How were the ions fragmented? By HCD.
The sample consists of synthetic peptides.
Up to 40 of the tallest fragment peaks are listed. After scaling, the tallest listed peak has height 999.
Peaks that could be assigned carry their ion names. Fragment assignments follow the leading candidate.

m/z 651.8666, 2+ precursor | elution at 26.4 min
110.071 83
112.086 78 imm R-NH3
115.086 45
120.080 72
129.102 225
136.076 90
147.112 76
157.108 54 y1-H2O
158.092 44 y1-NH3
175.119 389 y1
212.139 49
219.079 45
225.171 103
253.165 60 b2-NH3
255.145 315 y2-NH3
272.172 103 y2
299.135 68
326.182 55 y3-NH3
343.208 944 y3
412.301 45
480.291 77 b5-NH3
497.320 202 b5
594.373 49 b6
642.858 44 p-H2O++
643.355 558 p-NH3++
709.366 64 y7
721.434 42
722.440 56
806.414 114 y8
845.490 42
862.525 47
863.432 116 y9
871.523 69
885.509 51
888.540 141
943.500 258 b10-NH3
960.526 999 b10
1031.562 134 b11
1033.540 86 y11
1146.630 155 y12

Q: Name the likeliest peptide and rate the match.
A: RLGLGPPPGDAPR - almost certain

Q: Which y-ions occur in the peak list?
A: y1, y2, y3, y7, y8, y9, y11 and y12.

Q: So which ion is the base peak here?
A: The peak at m/z 960.526 belongs to b10, i.e. the first 10 residues (RLGLGPPPGD), charge 1+.